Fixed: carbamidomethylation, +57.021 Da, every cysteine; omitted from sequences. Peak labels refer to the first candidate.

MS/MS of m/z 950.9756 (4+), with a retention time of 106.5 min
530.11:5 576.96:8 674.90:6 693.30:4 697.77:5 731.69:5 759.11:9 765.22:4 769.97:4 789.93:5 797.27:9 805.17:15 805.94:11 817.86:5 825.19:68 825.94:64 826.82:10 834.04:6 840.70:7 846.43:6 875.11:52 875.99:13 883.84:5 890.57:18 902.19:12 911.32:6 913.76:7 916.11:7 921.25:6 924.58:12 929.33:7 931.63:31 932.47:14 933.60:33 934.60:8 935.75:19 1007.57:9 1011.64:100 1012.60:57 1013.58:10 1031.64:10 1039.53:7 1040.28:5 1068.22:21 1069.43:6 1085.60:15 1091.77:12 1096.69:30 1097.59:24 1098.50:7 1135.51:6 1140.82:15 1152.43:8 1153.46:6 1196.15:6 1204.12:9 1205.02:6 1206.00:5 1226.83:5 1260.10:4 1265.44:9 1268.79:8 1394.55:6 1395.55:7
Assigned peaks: b5 at 530.11 | b6 at 693.30 | y16^2 at 875.11 | b16^2 at 890.57 | b8 at 911.32 | y17^2 at 931.63 | y18^2 at 1011.64 | b9 at 1039.53 | y19^2 at 1068.22 | y20^2 at 1096.69 | b10-NH3 at 1135.51 | b10 at 1152.43 | b10 M+1 at 1153.46 | y22^2 or b22^2 at 1204.12 | b11 at 1265.44 | y23^2 at 1268.79
Best candidate: APDVFYAFQLLENTGICIVPGTGFGQKPGTYHFR
Reliability: fairly high
Mods: only the fixed ones; Formula: C177H258N44O48S; Mass error: -2.3 ppm; Intensity explained: 35%; Bond coverage: 11 of 33; Precursor neutral mass: 3799.873 Da; Order not fixed by the main ion series: A1-F5, A7-F8, E12-T14, V19-R34

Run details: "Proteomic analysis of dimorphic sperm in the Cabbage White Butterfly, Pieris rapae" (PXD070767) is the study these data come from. The origin of the sample is Pieris rapae rapae. Recorded for this sample: health: wild-caught adult male. Enzyme: trypsin. Acquired on Orbitrap Fusion Lumos with CID. MS2 resolution: low (0.5 m/z tolerance).